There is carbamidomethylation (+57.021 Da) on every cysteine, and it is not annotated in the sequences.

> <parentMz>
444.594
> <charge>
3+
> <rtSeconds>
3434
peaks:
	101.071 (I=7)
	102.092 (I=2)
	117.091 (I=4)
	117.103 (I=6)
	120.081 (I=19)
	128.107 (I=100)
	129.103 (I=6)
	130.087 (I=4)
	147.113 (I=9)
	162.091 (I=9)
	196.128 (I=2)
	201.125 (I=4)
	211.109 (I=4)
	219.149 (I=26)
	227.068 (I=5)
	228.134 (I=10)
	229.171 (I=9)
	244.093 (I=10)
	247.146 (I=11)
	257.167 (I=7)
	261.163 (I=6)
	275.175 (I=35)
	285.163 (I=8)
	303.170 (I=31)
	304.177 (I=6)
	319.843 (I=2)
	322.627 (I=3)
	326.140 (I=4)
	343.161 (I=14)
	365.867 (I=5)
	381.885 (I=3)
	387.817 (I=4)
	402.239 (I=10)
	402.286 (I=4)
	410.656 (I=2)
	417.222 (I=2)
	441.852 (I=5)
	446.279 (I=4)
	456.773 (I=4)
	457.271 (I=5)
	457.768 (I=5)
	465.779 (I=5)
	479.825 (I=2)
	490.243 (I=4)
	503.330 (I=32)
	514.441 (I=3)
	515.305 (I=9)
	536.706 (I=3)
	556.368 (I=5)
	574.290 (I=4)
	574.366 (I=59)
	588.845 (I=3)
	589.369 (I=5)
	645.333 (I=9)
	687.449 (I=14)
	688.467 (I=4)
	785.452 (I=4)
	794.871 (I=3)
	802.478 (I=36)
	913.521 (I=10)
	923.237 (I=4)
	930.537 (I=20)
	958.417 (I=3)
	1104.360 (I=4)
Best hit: [+42.0106]-LFVQDLATRVK
Assignment confidence: confident
Theoretical neutral mass: 1330.7609 Da
Protein: Kinesin-1 heavy chain (KIF5B, P33176)
Position in protein: 802-812
Marked peaks: a1 at 128.11, y5 at 574.37, y7 at 802.48, a2 at 275.18, y4 at 503.33, b2 at 303.17, int(FV-CO) at 219.15, y8 at 930.54, imm. F at 120.08, y6 at 687.45, int(VQD) at 343.16, int(FV) at 247.15, int(QD) at 244.09, b3 at 402.24, y8-NH3 at 913.52, int(VQ) at 228.13, b5 at 645.33, y9^2+ at 515.31, y1 at 147.11, b2-H2O at 285.16, imm. Q at 101.07, y1-H2O at 129.10, y8^2+ at 465.78, y1-NH3 at 130.09, y3 at 402.29, y8-H2O^2+ at 456.77, y7-NH3 at 785.45, y10^2+ at 588.85

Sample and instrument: The sample was prepared from Homo sapiens. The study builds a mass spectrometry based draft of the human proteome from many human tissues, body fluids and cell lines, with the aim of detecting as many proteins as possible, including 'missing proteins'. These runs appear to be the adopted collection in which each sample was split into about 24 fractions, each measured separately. For digestion, trypsin was used. MS2 fragmentation method: HCD.